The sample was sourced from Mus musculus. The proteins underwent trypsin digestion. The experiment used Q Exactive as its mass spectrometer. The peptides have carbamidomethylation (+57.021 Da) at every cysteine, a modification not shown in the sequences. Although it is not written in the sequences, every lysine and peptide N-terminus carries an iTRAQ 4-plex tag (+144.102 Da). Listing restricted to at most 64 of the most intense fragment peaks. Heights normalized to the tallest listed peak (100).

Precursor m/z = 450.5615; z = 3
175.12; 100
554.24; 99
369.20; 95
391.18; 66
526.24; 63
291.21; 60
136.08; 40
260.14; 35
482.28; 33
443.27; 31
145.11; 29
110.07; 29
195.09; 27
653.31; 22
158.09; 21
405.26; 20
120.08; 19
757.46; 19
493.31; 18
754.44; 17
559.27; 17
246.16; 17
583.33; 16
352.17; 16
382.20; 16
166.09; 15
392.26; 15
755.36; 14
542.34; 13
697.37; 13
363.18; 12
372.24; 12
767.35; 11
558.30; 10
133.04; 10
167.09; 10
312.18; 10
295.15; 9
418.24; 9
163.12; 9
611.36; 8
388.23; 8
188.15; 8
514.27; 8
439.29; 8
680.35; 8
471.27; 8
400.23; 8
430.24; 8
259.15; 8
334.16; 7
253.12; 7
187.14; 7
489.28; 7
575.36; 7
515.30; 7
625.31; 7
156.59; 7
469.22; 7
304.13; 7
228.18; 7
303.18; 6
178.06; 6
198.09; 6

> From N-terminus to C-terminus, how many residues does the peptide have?
Length: 10 residues.

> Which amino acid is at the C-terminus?
R = arginine.

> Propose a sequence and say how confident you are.
DMYVNTIGHR (99%)

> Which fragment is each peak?
y1 (175.12) | y2 (312.18) | y2^2 (156.59) | y3 (369.20) | y4 (482.28) | y5 (583.33) | y6 (697.37) | b1 (260.14) | b2 (391.18) | b3 (554.24) | b4 (653.31) | b5 (767.35) | y1-NH3 (158.09) | y2-NH3 (295.15) | y3-NH3 (352.17) | y6-NH3 (680.35) | a2 (363.18) | a3 (526.24) | a4 (625.31) | GH-CO internal (167.09) | GH internal (195.09) | imm. H (110.07) | imm. Y (136.08) | whole tag (145.11)

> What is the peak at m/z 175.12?
The ion observed at m/z 175.12 is y1. It represents the last residue (R), charge 1+.

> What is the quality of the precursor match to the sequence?
Computed m/z 450.5633, giving -3.9 ppm error.

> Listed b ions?
b1, b2, b3, b4 and b5.

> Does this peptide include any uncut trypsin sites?
Zero missed sites.